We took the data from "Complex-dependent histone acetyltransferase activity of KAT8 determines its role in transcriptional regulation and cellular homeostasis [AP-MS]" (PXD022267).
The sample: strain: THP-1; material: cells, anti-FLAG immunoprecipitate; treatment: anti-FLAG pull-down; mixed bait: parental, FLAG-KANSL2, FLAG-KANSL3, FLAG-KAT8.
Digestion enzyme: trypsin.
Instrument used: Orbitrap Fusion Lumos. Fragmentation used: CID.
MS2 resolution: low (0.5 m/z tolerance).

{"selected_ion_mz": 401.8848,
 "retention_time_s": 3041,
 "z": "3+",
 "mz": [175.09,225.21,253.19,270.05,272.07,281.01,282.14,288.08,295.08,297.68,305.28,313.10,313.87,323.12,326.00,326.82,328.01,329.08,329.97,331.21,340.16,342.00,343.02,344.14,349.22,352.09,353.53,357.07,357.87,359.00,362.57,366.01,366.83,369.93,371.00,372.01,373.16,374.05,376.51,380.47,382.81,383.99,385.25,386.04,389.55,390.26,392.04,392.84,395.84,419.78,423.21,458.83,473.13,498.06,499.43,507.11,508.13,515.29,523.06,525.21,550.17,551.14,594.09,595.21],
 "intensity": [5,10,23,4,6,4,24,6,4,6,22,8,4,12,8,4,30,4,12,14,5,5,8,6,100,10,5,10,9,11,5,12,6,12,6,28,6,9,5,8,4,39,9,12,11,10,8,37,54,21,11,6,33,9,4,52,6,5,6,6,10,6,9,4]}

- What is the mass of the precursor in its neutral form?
  1202.633 Da, calculated as (m/z − 1.00728) × 3.

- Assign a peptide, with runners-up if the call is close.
  * (+304.21)-SDSHNALR (99%)

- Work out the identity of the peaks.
  175.09: y1
288.08: y2
359.00: y3
473.13: y4
349.22: y6²⁺
392.04: b1
507.11: b2
594.09: b3
366.01: b4²⁺
423.21: b5²⁺
395.84: precursor-H2O³⁺
508.13: b2 isotope
595.21: b3 isotope

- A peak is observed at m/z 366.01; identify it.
  The ion b4²⁺ gives the peak at m/z 366.01; it corresponds to the first 4 residues (SDSH), charge 2+.

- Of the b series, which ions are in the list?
  b1, b2, b3, b4 and b5.

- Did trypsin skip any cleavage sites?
  None present.